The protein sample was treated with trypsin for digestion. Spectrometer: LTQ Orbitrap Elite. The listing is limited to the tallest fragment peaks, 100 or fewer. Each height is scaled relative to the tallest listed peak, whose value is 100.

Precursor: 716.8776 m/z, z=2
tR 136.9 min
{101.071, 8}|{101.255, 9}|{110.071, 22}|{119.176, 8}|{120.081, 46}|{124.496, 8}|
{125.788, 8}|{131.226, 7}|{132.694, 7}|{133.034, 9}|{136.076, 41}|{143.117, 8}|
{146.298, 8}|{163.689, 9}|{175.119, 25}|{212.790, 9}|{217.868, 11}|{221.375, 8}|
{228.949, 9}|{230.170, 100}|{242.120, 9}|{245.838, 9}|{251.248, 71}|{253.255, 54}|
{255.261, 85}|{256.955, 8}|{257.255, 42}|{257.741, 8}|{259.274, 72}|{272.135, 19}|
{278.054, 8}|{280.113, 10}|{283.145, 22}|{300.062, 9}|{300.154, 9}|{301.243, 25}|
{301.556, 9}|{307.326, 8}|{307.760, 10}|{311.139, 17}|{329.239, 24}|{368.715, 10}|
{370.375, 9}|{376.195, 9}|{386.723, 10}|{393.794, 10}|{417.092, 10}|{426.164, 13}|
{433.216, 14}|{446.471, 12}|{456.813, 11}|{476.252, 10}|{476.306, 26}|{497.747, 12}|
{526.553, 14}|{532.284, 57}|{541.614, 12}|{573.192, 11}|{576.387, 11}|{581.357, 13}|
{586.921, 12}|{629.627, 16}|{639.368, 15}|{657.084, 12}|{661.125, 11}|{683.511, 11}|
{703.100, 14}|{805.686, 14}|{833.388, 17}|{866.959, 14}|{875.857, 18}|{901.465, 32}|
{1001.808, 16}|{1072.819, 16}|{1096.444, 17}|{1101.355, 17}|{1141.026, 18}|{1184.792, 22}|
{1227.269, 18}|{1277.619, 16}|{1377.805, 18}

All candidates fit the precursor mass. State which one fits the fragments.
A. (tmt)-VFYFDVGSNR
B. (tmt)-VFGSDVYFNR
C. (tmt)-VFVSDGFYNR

Option A. Matched ions (b and y): 8 for A, 3 for B and 3 for C.

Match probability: 99%
Annotated peaks:
* 230.170 = cleaved tag
* 532.284 = y(5)
* 120.081 = Imm-F
* 136.076 = Imm-Y
* 901.465 = b(5)
* 476.306 = b(2)
* 175.119 = y(1)
* 301.243 = a(1)
* 329.239 = b(1)
* 272.135 = y(2)-NH3
* 639.368 = b(3)
* 433.216 = y(4)
* 426.164 = internal-YFD
* 376.195 = y(3)